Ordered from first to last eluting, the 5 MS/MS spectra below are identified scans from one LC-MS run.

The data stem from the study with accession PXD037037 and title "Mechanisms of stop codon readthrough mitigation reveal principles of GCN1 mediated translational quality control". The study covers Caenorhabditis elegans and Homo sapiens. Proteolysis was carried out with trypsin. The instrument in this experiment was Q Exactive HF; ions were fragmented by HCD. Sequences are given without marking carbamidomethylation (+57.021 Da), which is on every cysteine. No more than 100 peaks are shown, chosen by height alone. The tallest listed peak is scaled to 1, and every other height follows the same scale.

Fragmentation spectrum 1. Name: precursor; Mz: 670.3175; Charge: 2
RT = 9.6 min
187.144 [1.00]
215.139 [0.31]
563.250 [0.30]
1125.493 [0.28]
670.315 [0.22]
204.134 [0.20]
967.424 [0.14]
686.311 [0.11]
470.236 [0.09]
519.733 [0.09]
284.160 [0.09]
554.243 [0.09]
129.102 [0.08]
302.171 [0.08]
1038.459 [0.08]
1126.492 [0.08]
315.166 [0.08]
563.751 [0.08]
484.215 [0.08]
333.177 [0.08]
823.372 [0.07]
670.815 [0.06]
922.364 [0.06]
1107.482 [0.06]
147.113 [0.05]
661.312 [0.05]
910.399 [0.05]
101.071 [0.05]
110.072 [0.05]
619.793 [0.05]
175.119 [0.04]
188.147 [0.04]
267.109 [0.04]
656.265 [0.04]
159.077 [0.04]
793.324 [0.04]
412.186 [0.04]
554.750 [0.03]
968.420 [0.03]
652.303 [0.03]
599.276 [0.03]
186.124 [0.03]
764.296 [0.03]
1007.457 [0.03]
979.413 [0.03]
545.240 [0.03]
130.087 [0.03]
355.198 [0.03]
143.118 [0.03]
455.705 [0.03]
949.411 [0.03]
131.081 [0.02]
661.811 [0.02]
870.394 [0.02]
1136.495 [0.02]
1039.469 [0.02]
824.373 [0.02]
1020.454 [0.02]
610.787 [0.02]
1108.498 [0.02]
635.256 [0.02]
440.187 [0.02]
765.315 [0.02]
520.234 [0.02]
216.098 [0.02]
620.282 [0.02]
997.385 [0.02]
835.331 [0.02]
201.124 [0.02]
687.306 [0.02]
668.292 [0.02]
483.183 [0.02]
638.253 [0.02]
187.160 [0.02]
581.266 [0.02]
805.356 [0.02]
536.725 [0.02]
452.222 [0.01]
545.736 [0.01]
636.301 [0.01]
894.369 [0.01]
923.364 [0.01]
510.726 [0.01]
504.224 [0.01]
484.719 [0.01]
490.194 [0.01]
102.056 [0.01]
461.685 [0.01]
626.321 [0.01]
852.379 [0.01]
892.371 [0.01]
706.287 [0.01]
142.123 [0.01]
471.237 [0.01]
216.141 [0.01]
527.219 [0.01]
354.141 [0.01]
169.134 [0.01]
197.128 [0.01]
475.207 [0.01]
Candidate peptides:
* TLSAGSHSEHEGK (confidence 0.99)
Modifications: none; Precursor mass error: +3.0 ppm; Intensity explained: 87%; Source protein: Cysteine-rich protein 1 (valv-1, Q17522); Position in protein: 39-51; Residues whose order the peaks leave open: none
Labelled peaks:
147.113: y1
204.134: y2
333.177: y3
470.236: y4
599.276: y5
686.311: y6
823.372: y7
412.186: y7^2
910.399: y8
455.705: y8^2
967.424: y9
484.215: y9^2
1038.459: y10
519.733: y10^2
1125.493: y11
563.250: y11^2
619.793: y12^2
215.139: b2
302.171: b3
870.394: b9
1007.457: b10
1136.495: b11
129.102: y1-18
130.087: y1-17
186.124: y2-18
315.166: y3-18
452.222: y4-18
581.266: y5-18
805.356: y7-18
949.411: y9-18
475.207: y9-18^2
1020.454: y10-18
510.726: y10-18^2
1107.482: y11-18
554.243: y11-18^2
610.787: y12-18^2
197.128: b2-18
284.160: b3-18
355.198: b4-18
852.379: b9-18
187.144: a2
1108.498: a11
661.312: parent-18^2
670.315: parent^2
131.081: int SA-28
159.077: int SA
201.124: int LS
216.098: int SAG
267.109: int EH
354.141: int HSE
483.183: int SEHE
102.056: immonium E
110.072: immonium H
188.147: a2 isotope
216.141: b2 isotope
471.237: y4 isotope
484.719: y9^2 isotope
520.234: y10^2 isotope
554.750: y11-18^2 isotope
563.751: y11^2 isotope
661.811: parent-18^2 isotope
670.815: parent^2 isotope
824.373: y7 isotope
968.420: y9 isotope
1039.469: y10 isotope
1126.492: y11 isotope

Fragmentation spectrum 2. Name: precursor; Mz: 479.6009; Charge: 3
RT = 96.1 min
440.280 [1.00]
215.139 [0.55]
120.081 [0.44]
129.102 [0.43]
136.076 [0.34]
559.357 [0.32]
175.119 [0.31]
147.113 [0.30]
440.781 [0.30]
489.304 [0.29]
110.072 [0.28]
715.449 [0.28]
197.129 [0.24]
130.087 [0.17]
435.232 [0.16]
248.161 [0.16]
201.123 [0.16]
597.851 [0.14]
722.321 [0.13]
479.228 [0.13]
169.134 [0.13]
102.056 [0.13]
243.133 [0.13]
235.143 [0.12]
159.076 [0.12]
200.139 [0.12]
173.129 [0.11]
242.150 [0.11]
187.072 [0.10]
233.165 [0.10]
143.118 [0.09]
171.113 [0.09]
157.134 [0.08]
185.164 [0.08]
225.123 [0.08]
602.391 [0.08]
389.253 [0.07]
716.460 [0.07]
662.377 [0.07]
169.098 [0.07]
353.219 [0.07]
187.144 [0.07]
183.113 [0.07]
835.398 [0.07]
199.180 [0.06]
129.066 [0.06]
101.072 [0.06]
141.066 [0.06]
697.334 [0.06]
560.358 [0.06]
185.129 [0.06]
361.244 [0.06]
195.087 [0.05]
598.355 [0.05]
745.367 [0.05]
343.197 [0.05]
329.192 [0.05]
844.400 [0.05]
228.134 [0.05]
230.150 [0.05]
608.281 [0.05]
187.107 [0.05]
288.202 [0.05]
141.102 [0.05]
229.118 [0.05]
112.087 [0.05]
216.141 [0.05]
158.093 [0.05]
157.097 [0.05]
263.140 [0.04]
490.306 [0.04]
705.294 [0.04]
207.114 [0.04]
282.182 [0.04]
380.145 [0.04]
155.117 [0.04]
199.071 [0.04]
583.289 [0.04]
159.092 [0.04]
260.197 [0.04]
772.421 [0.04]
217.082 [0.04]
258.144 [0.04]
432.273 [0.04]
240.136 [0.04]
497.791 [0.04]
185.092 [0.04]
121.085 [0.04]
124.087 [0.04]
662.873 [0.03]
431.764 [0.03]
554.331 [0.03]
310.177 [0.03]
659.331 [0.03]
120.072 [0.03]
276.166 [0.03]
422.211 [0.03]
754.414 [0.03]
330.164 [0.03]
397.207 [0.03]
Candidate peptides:
* NLGHGENLIGALTK (confidence 0.99)
Modifications: none; Precursor mass error: +1.8 ppm; Intensity explained: 23%; Source protein: CAAX prenyl protease 1 homolog (fce-1, Q9XVE5); Position in protein: 389-402; Residues whose order the peaks leave open: N1-L2, G3-H4, G5-E6
Labelled peaks:
147.113: y1
248.161: y2
361.244: y3
432.273: y4
489.304: y5
602.391: y6
228.134: b2
422.211: b4
608.281: b6
722.321: b7
835.398: b8
129.102: y1-18
130.087: y1-17
230.150: y2-18
705.294: b7-17
200.139: a2
102.056: immonium E
110.072: immonium H
490.306: y5 isotope

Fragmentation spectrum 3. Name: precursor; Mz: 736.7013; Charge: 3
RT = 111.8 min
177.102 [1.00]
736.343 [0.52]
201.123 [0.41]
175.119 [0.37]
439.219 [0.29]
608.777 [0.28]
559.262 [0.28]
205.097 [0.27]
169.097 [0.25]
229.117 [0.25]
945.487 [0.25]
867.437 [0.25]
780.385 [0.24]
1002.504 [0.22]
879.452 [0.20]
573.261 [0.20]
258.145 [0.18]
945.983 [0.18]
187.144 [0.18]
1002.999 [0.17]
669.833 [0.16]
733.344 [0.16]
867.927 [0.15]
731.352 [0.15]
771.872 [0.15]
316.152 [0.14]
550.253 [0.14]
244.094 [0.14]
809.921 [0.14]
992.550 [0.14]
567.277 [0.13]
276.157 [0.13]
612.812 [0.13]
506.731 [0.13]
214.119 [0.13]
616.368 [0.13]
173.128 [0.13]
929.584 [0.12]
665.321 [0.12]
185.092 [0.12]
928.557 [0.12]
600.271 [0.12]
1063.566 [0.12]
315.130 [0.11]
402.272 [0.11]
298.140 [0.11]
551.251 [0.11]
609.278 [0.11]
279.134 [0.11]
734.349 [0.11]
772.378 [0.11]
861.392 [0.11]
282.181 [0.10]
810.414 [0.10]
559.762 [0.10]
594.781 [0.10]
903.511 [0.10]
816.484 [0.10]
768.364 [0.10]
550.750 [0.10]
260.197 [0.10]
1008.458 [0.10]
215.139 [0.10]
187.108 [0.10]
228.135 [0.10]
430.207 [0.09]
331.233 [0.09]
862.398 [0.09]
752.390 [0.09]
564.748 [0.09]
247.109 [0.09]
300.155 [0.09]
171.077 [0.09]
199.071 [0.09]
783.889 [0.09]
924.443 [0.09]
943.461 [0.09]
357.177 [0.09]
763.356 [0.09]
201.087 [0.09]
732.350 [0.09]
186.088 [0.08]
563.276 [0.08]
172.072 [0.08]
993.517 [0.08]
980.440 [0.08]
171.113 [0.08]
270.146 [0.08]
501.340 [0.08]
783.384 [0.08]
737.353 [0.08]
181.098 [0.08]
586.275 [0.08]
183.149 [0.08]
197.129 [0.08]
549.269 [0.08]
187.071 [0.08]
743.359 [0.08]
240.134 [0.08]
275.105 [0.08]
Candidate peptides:
* VESLANEAEESGSSTVDVAALK with an M+2 precursor (confidence 0.90)
Modifications: none; Intensity explained: 12%; Source protein: Calponin homology domain-containing protein (ebp-2, Q9XXA2); Position in protein: 243-264; Residues whose order the peaks leave open: V1-E2, L4-E7, A8-S13, T15-V16, L21-K22
Labelled peaks:
260.197: y2
331.233: y3
402.272: y4
501.340: y5
616.368: y6
816.484: y8
903.511: y9
229.117: b2
316.152: b3
743.359: b7
298.140: b3-18
201.123: a2

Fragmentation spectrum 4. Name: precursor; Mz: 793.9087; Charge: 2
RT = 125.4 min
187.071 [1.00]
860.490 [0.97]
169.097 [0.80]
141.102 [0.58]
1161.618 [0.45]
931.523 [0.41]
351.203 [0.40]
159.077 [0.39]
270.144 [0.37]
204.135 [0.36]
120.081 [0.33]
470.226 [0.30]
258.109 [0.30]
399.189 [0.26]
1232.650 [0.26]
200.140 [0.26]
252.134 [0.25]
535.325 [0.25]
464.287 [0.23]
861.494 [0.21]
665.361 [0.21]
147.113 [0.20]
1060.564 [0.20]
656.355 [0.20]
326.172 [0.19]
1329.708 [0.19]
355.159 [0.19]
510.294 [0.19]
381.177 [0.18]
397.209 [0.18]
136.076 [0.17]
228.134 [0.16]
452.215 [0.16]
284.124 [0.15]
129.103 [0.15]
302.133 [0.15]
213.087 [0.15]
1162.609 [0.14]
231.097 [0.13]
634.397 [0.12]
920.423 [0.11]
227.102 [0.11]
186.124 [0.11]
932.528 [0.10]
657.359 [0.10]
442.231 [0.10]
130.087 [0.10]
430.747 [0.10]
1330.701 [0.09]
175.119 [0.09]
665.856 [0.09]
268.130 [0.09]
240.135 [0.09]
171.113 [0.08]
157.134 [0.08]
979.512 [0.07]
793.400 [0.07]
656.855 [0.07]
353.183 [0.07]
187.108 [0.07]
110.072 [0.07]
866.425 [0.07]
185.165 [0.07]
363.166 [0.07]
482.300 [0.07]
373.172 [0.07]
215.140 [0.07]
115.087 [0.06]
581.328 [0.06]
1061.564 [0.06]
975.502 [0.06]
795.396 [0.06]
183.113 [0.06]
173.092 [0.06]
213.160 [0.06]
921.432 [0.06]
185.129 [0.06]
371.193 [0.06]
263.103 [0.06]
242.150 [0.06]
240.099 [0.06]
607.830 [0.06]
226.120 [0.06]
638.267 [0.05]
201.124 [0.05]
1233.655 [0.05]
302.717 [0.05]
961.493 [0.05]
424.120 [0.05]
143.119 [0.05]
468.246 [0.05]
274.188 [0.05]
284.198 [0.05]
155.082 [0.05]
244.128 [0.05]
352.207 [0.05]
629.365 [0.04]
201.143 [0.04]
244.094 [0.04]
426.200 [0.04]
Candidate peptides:
* DAAPATEAPEVALFGK (confidence 0.99)
Modifications: none; Precursor mass error: +2.6 ppm; Intensity explained: 79%; Source protein: Small ribosomal subunit protein uS7 (rps-5, P49041); Position in protein: 13-28; Residues whose order the peaks leave open: D1-A2, P9-E10
Labelled peaks:
147.113: y1
204.135: y2
351.203: y3
464.287: y4
535.325: y5
634.397: y6
860.490: y8
430.747: y8^2
931.523: y9
1060.564: y10
1161.618: y11
1232.650: y12
1329.708: y13
665.361: y13^2
187.071: b2
258.109: b3
355.159: b4
426.200: b5
129.103: y1-18
130.087: y1-17
186.124: y2-18
187.108: y2-17
607.830: y12-18^2
656.355: y13-18^2
240.099: b3-18
159.077: a2
141.102: int AP-28
143.119: int VA-28
155.082: int AT-18
157.134: int AL-28
169.097: int AP
171.113: int VA
173.092: int AT
185.129: int AL
213.087: int TE-18
227.102: int PE
231.097: int TE
240.135: int AAP
252.134: int PAT-18
270.144: int PAT
284.124: int ATE-18
284.198: int VAL
302.133: int ATE
326.172: int PEV
373.172: int ATEA
397.209: int APEV
399.189: int PATE
470.226: int PATEA
510.294: int PEVAL
657.359: int PEVALF
120.081: immonium F
352.207: y3 isotope
656.855: y13-18^2 isotope
665.856: y13^2 isotope
861.494: y8 isotope
932.528: y9 isotope
1061.564: y10 isotope
1233.655: y12 isotope
1330.701: y13 isotope

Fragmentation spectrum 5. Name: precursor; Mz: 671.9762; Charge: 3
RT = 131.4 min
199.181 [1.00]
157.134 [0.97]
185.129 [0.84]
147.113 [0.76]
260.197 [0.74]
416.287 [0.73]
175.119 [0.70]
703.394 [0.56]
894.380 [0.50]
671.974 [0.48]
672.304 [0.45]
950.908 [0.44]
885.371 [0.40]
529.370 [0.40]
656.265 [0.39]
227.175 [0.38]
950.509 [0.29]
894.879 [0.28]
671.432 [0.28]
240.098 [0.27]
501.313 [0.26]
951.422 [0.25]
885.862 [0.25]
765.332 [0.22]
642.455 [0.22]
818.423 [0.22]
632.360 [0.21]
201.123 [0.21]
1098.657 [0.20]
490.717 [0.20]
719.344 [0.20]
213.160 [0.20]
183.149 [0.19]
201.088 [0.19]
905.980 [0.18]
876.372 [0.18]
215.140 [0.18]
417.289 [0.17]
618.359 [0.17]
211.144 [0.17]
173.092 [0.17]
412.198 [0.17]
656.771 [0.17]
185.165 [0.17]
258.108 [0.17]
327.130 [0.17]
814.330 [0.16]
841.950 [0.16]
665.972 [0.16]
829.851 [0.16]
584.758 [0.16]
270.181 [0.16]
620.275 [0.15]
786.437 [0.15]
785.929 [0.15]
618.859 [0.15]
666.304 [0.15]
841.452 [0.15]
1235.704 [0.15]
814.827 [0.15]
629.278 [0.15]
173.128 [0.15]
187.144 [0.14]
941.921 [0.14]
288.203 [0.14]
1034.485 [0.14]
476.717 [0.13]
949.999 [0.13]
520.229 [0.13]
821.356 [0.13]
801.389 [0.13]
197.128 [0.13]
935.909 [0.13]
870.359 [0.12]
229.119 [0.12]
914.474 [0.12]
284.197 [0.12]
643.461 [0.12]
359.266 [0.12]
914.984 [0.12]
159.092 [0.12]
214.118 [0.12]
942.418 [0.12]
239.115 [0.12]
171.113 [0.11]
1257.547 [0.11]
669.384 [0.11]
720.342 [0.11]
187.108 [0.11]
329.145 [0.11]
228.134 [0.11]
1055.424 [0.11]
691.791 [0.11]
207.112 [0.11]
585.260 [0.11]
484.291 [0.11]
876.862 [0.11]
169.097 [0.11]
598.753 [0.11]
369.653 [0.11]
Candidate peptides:
* LLEESQLESEDAMNVLR and a calcium ion in place of two protons (+37.947 Da), position not fixed by the fragments (confidence 0.90)
Source protein: Paramyosin (unc-15, P10567); Position in protein: 104-120
Labelled peaks:
175.119: y1
288.203: y2
501.313: y4
632.360: y5
703.394: y6
818.423: y7
1034.485: y9
765.332: y13^2
829.851: y14^2
894.380: y15^2
950.908: y16^2
227.175: b2
484.291: y4-17
801.389: y7-17
821.356: y14-17^2
885.371: y15-18^2
941.921: y16-18^2
199.181: a2
665.972: parent-18^3
671.974: parent^3
666.304: parent-18^3 isotope
672.304: parent^3 isotope
894.879: y15^2 isotope
942.418: y16-18^2 isotope